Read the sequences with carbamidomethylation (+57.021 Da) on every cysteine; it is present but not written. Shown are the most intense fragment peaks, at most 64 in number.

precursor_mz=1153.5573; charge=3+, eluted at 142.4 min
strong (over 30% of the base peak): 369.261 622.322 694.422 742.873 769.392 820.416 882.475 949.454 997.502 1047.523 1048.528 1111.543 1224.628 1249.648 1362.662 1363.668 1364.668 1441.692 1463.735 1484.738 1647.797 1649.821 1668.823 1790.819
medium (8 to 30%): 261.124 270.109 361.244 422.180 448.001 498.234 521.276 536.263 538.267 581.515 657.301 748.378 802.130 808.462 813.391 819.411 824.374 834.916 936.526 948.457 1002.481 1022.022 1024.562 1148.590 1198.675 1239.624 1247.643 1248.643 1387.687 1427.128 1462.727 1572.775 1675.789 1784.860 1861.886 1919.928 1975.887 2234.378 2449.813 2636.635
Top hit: VIRPLDNQSESSDSFDPSPYINDLFTCTIK
Probability: 0.99
PTMs: only the fixed ones
Chemical formula: C151H232N38O53S
Error: +4.4 ppm
Intensity explained: 52%
Bond coverage: 18 of 29
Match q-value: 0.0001
Neutral mass: 3457.650 Da
Order not shown by the fragments: V1-R3, P4-D6, S9-S11, S12-D13, S14-F15, P17-S18, T28-K30
Peak labels:
internal PY 261.124
y3 361.244
b3 369.261
y4 521.276
y5 622.322
b6 694.422
y12 2+ 742.873
y6 769.392
b7 808.462
y14 2+ 834.916
y7 882.475
b8 936.526
y8 997.502
y9 1111.543
y10 1224.628
b11 1239.624
y11 1387.687
b13 1441.692
y12 1484.738
a15 1647.797
y14 1668.823
b15 1675.789
b16 1790.819

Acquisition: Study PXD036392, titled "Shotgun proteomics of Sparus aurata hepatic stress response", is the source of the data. The sample was sourced from Sparus aurata. The sample: material: liver; trial: net handling; time: 45 days. Digestion protease: trypsin. The peptides were measured on Q Exactive.